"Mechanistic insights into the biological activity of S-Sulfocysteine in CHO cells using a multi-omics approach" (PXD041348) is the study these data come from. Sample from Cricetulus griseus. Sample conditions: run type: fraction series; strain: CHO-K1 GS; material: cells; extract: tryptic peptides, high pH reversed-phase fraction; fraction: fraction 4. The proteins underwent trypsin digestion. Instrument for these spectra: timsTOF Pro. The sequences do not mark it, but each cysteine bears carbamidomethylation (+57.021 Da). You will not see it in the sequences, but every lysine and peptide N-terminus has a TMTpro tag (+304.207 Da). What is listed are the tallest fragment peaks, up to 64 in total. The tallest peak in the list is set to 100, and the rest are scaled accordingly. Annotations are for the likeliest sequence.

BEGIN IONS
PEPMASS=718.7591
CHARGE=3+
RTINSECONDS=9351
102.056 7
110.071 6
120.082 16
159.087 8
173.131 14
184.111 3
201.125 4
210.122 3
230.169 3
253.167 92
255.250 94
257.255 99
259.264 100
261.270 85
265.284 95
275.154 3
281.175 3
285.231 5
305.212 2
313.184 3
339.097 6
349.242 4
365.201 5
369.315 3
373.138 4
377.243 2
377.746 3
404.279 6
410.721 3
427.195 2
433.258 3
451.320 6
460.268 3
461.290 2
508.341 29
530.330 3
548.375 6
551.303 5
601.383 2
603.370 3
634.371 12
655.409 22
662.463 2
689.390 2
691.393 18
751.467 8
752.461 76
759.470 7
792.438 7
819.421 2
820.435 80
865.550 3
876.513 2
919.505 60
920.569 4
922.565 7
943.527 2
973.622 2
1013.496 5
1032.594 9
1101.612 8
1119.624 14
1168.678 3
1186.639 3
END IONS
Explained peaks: 451.320 = y1, 508.341 = y2, 655.409 = y3, 752.461 = y4, 865.550 = y5, 922.565 = y6, 404.279 = b1, 634.371 = b3, 691.393 = b4, 820.435 = b5, 919.505 = b6, 1032.594 = b7, 1119.624 = b8, 1101.612 = b8-H2O, 792.438 = a5, 102.056 = imm. E, 120.082 = imm. F, 305.212 = whole tag
Peptide: VTEGEVISLGLPFGK (near certain)
Chemical formula: C87[13C]14H166N18[15N]4O28 | Calculated monoisotopic mass: 2153.2593 Da | Matched intensity: 35% | Cleavages seen: 13 of 14 | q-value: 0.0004 | Neutral mass: 2153.255 Da | Peptide ends: one end was not made by the enzyme